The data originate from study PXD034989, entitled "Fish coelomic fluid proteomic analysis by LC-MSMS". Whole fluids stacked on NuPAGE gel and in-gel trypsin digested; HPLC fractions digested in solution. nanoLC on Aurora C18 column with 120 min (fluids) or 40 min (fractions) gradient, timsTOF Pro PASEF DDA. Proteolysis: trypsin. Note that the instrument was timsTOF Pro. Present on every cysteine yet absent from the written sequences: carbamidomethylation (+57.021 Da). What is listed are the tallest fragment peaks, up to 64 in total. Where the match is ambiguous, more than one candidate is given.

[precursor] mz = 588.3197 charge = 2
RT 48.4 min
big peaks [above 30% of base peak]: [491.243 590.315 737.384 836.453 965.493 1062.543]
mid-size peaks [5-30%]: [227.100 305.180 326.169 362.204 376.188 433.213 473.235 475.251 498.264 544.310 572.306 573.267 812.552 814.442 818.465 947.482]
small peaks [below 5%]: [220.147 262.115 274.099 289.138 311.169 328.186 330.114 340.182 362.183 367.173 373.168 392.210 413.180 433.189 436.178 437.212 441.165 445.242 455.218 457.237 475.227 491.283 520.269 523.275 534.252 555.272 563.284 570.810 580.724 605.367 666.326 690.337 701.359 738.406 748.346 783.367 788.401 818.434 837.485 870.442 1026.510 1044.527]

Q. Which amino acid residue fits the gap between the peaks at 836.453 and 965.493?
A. It works out to 129.040, which fits glutamate (E) (residue mass 129.043).

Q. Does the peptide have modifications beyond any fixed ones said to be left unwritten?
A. Nope.

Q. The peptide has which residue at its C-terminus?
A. Residue: lysine (K).

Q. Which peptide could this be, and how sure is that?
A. LPEVFVEGSAK (firm, 99%)

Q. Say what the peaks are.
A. 737.384 [y7] | 1062.543 [y10] | 836.453 [y8] | 965.493 [y9] | 590.315 [y6] | 491.243 [y5] | 947.482 [y9-H2O] | 473.235 [y5-H2O] | 362.204 [y4] | 326.169 [PEV internal] | 305.180 [y3] | 572.306 [y6-H2O] | 376.188 [EVF internal] | 475.251 [EVFV internal] | 814.442 [b7] | 818.434 [y8-H2O] | 340.182 [b3] | 1044.527 [y10-H2O]

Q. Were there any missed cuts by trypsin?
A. None were missed.